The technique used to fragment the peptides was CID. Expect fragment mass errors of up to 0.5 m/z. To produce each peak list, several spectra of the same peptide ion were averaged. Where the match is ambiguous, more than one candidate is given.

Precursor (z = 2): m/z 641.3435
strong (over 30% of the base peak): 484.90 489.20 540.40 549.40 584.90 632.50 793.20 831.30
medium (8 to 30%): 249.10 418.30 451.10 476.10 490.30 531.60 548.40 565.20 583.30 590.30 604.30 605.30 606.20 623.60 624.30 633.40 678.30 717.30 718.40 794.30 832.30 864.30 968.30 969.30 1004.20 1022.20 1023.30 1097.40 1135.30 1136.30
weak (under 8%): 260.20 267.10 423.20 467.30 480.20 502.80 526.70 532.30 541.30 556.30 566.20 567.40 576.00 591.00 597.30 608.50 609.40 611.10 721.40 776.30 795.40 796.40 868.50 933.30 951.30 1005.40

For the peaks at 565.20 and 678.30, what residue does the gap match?
For a gap of 113.10, the match is leucine or isoleucine (L/I), with residue mass 113.08.

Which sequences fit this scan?
LAEHNLDASAIK [0.99]

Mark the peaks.
260.20 y2; 418.30 y4; 423.20 a4; 451.10 b4; 484.90 y9(2+); 489.20 y5; 490.30 y5 M+1; 540.40 y10-H2O(2+); 549.40 y10(2+); 565.20 b5; 566.20 b5 M+1; 584.90 y11(2+); 604.30 y6; 605.30 y6 M+1; 632.50 parent-H2O(2+); 678.30 b6; 717.30 y7; 718.40 y7 M+1; 776.30 b7-NH3; 793.20 b7; 794.30 b7 M+1; 831.30 y8; 832.30 y8 M+1; 864.30 b8; 933.30 b9-H2O; 968.30 y9; 969.30 y9 M+1; 1022.20 b10; 1023.30 b10 M+1; 1097.40 y10; 1135.30 b11; 1136.30 b11 M+1

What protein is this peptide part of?
Dihydrolipoyllysine-residue succinyltransferase component of 2-oxoglutarate dehydrogenase complex (sucB, P0AFG6), residues 122 to 133.

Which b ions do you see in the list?
b4, b5, b6, b7, b8, b10 and b11.

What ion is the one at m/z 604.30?
The peak at m/z 604.30 comes from y6, that is, the last 6 residues (DASAIK), charge 1+.